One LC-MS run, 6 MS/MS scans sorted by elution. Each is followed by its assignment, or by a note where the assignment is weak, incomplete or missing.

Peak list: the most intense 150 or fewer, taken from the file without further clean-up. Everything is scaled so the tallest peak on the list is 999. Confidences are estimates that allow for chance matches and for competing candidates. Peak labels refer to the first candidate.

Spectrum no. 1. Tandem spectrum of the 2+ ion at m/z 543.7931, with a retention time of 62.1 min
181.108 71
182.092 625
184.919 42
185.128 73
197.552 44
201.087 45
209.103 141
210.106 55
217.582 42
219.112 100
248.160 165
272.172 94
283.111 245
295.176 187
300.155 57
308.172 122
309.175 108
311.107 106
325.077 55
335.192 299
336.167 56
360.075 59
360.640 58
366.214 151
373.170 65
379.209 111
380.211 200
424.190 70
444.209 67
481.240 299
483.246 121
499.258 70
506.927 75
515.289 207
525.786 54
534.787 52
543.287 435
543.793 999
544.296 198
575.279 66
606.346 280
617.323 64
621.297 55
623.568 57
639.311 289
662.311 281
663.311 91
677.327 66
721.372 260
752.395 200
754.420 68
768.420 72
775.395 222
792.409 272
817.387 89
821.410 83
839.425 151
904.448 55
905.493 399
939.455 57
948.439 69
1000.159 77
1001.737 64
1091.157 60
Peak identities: -
Matches: none found

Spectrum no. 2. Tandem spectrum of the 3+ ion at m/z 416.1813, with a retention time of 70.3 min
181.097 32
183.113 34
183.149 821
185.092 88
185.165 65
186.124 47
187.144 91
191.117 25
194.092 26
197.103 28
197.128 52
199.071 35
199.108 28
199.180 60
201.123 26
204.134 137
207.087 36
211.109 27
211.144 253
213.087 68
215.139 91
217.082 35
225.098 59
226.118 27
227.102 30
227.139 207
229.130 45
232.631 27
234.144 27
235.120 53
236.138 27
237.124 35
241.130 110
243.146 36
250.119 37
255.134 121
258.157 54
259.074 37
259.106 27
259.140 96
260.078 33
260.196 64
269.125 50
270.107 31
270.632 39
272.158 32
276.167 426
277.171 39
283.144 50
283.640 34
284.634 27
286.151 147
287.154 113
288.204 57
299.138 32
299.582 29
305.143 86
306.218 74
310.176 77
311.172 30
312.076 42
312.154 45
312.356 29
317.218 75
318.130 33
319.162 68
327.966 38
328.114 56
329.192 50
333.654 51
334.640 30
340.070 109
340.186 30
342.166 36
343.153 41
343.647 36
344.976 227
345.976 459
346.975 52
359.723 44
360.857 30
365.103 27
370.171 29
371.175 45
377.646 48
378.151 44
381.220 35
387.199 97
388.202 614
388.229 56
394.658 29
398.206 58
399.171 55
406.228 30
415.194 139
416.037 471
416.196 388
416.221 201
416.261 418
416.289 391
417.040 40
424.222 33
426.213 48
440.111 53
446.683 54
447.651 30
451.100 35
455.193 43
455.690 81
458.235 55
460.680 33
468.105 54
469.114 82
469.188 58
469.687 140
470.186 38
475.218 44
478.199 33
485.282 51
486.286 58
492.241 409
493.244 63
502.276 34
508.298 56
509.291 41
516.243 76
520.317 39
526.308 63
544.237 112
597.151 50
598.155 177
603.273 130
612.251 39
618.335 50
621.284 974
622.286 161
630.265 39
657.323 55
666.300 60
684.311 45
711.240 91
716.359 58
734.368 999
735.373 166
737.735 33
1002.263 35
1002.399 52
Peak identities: -
Matches: not identified

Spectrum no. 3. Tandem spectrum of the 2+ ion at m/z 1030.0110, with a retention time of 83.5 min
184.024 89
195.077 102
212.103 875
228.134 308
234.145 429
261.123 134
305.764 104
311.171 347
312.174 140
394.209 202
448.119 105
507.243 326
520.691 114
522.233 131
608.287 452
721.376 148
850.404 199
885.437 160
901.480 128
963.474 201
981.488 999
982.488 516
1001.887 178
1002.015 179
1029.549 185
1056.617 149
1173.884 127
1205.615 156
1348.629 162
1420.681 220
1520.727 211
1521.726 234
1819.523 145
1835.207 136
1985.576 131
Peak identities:
mz,ion
234.145,y2
507.243,y5
608.287,y6
721.376,y7
981.488,y9
1348.629,y12
1520.727,y14
228.134,b2
963.474,y9-H2O
212.103,int(NP)
261.123,int(PY)
311.171,int(PNV)
312.174,int(PNV) isotope
982.488,y9 isotope
1521.726,y14 isotope
Matches: {"INPNVTAETHPYITTGDSK with an M+1 precursor": "probable"}
Chemical formula: C89H140N24O32
Calculated mass: 2057.0065 Da
Cleavages seen: 8 of 18

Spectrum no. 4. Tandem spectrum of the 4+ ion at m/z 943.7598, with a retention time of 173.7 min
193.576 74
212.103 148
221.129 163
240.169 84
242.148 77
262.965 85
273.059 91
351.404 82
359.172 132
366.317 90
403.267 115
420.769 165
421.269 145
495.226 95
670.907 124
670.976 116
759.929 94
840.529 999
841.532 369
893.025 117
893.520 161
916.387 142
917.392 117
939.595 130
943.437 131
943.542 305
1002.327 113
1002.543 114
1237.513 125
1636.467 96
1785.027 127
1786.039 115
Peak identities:
mz,ion
403.267,y4
840.529,y9
420.769,y9++
939.595,y10
1785.027,y18
893.025,y18++
359.172,b3-H2O
221.129,a2
242.148,int(LQ)
421.269,y9++ isotope
841.532,y9 isotope
893.520,y18++ isotope
1786.039,y18 isotope
Matches: {"TFQTYAGQTNSDVYLLALPHGEALQLVPGIVAAGKK with an M+1 precursor": "uncertain"}

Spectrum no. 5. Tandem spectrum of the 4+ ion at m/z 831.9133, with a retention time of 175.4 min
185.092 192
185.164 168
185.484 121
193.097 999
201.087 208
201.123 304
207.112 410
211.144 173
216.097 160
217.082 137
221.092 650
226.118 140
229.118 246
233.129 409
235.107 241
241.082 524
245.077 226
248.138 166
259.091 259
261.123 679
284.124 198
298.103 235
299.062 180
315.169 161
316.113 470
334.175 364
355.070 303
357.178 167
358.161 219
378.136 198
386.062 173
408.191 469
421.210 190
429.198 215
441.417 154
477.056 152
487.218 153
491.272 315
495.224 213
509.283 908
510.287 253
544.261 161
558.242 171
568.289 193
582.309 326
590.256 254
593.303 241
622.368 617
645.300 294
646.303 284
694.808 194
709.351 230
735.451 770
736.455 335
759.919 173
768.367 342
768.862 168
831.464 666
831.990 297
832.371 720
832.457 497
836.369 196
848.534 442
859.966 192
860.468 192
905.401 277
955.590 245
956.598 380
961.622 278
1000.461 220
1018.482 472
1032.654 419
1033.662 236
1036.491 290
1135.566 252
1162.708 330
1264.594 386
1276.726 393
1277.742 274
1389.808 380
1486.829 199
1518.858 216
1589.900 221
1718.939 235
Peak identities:
mz,ion
509.283,y4
622.368,y5
735.451,y6
848.534,y7
961.622,y8
1032.654,y9
1276.726,y11
1389.808,y12
1518.858,y13
1589.900,y14
1718.939,y15
859.966,y15++
221.092,b2
334.175,b3
421.210,b4
491.272,y4-H2O
193.097,a2
298.103,int(DEA-H2O)
315.169,int(VTN)
316.113,int(DEA)
358.161,int(ELD)
408.191,int(PYF)
429.198,int(AELD)
495.224,int(SPYF)
510.287,y4 isotope
736.455,y6 isotope
860.468,y15++ isotope
1033.662,y9 isotope
Matches: {"GYLSPYFVTNSETM(ox)EAELDEALILIHD(-h2o)KK": "favoured"}

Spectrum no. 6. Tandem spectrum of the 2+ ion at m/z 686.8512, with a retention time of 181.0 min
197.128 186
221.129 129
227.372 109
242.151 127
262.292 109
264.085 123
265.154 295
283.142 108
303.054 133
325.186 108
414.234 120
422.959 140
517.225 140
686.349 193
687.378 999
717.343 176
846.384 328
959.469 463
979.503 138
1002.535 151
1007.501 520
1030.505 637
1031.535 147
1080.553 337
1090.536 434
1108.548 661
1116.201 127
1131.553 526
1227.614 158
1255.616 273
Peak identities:
mz,ion
265.154,y2
517.225,y4
717.343,y6
846.384,y7
959.469,y8
1030.505,y9
1131.553,y10
242.151,b3
414.234,b5
1007.501,b10
1108.548,b11
1255.616,b12
325.186,b4-H2O
1090.536,b11-H2O
979.503,a10
1080.553,a11
1227.614,a12
Matches: {"AGLTALESIETFV with a sodium ion in place of a proton (+21.982 Da) (unlocalised)": "probable"}

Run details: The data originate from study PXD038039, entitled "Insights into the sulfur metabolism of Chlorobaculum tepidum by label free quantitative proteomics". Organism(s): Chlorobaculum tepidum TLS. Conditions of this sample: material: whole cell lysate; time: 40 hours post incubation. Digestion enzyme: trypsin. The spectra were recorded with HCD fragmentation.